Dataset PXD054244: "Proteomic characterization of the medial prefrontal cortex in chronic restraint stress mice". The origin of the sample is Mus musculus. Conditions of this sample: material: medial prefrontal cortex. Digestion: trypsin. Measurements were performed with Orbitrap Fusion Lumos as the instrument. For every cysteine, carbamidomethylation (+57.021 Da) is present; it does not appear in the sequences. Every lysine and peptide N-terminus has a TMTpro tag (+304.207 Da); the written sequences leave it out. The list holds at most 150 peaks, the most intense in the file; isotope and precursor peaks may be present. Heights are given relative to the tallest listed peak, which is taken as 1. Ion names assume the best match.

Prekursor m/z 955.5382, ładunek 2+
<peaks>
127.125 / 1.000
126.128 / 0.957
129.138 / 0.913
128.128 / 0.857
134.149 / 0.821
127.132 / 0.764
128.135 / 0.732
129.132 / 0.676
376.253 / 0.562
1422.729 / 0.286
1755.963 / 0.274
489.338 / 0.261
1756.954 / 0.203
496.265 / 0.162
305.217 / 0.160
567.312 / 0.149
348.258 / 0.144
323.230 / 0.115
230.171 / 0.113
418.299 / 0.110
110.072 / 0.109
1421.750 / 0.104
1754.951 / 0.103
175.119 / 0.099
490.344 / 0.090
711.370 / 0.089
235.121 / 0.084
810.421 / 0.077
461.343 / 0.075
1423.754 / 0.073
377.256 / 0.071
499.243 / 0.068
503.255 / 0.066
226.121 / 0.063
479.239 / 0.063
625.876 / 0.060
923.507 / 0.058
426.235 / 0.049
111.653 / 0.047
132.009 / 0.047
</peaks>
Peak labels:
110.072: immonium H
126.128: reporter
127.125: reporter
127.132: reporter
128.128: reporter
128.135: reporter
129.132: reporter
129.138: reporter
134.149: reporter
175.119: y1
226.121: internal PQ
235.121: internal PH
305.217: whole tag
348.258: a1
376.253: b1
377.256: b1+i
461.343: a2
479.239: y4-NH3
489.338: b2
490.344: b2+i
496.265: y4
711.370: y12²⁺
810.421: y7
923.507: y8
1421.750: y12
Best match: ALPQICLLSNPHSR
Confidence: 90%
Modifications: only the fixed ones; Mass error: +4.7 ppm; Matched intensity: 84%; Bonds covered: 6 of 13; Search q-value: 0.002; Protein's organism: Mus musculus